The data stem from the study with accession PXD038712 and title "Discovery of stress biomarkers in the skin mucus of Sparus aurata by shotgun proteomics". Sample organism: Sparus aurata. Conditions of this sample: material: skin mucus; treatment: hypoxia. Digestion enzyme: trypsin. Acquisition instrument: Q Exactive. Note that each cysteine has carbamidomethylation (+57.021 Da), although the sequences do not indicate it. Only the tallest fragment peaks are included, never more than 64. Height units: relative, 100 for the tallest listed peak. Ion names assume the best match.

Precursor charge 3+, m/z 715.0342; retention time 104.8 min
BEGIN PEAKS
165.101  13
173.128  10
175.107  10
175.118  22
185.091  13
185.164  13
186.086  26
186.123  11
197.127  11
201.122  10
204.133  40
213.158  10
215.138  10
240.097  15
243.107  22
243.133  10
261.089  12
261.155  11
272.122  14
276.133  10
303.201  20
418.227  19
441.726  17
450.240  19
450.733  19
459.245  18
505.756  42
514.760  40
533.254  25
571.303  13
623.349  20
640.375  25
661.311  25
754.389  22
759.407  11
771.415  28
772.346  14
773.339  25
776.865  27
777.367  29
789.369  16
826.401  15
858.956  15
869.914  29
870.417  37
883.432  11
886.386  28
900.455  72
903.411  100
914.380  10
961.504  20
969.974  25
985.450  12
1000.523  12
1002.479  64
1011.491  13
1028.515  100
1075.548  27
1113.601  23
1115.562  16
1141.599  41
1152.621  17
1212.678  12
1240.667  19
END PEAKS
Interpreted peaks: 204.133 -> y2, 303.201 -> y3, 418.227 -> y4, 533.254 -> y5, 661.311 -> y6, 789.369 -> y7, 903.411 -> y8, 1002.479 -> y9, 1115.562 -> y10, 640.375 -> b5, 771.415 -> b6, 900.455 -> b7, 450.733 -> b7++, 1028.515 -> b8, 514.760 -> b8++, 1141.599 -> b9, 571.303 -> b9++, 1240.667 -> b10, 186.123 -> y2-H2O, 772.346 -> y7-NH3, 886.386 -> y8-NH3, 985.450 -> y9-NH3, 623.349 -> b5-NH3, 754.389 -> b6-NH3, 883.432 -> b7-NH3, 441.726 -> b7-H2O++, 1011.491 -> b8-NH3, 505.756 -> b8-H2O++, 1000.523 -> a8, 1113.601 -> a9, 1212.678 -> a10, 185.164 -> internal LV-CO, 213.158 -> internal LV, 215.138 -> internal LE-CO, 243.107 -> internal NQ, 243.133 -> internal LE, 261.089 -> internal EM, 272.122 -> internal DVG
Proposed sequence: QLRLEMEQLVNQQDDVGK (99%)
Mods: none; Elemental formula: C89H151N27O32S; Theoretical neutral mass: 2142.0739 Da; Error: +3.2 ppm; Bond coverage: 12 of 17; Protein's organism: Sparus aurata